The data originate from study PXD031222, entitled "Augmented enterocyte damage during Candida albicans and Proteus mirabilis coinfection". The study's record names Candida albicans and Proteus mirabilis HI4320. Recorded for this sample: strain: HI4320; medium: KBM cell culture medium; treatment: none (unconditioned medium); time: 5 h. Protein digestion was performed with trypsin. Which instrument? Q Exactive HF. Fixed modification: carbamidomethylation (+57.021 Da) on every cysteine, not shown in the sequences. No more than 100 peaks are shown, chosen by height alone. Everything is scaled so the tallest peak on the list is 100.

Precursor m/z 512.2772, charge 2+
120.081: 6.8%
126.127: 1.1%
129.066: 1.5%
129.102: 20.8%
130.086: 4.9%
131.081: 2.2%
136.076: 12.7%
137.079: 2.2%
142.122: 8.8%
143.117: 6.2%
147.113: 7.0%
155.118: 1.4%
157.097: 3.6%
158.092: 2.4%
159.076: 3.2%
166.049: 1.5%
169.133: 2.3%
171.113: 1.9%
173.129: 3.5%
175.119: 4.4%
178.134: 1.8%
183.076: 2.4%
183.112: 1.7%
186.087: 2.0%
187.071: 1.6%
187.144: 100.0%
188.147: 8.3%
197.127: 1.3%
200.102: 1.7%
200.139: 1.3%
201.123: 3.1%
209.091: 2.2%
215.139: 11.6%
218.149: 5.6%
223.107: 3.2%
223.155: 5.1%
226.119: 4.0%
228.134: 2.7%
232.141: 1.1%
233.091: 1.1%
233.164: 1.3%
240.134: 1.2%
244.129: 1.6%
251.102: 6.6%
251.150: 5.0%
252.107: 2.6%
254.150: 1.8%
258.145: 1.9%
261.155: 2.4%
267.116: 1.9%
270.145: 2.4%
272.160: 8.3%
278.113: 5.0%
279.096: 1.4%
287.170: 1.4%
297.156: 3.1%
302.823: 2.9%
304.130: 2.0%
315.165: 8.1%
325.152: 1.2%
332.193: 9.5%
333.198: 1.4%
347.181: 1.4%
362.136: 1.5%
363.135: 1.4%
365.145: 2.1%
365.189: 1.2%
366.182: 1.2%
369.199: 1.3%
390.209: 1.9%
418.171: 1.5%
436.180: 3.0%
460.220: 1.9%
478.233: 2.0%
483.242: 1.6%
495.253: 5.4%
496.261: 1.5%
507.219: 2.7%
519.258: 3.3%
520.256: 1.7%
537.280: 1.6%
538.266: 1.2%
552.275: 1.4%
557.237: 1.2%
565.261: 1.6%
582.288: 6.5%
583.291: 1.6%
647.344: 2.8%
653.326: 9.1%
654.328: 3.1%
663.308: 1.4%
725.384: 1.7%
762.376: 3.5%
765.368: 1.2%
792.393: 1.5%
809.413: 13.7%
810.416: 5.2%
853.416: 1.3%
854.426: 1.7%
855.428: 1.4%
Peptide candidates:
1. TIGVASYNAK - high, 99%
Molecular formula: C45H74N12O15; Share of listed intensity explained: 72%; Backbone bonds with an ion: 8 of 9; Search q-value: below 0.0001; Taxon: Proteus mirabilis; Observed mass: 1022.540 Da; Stretches of unproven order: T1-I2
Assignments:
129.10  y1-H2O
130.09  y1-NH3
131.08  int. AS-CO
136.08  immonium Y
137.08  immonium Y 13C
143.12  int. IG-CO
147.11  y1
157.10  int. GV
158.09  int. NA-CO
159.08  int. AS
171.11  int. IG
186.09  int. NA
187.14  a2
188.15  a2 13C
197.13  b2-H2O
200.14  y2-H2O
201.12  y2-NH3
215.14  b2
218.15  y2
223.11  int. SY-CO
228.13  int. GVA
233.09  int. SY-H2O
240.13  int. VAS-H2O
251.10  int. SY
252.11  int. SY 13C
254.15  b3-H2O
258.15  int. VAS
272.16  b3
278.11  int. YN
315.17  y3-NH3
332.19  y3
333.20  y3 13C
365.15  int. SYN
436.18  int. ASYN
478.23  y4-NH3
495.25  y4
496.26  y4 13C
565.26  y5-NH3
582.29  y5
583.29  y5 13C
653.33  y6
654.33  y6 13C
792.39  y8-NH3
809.41  y8
810.42  y8 13C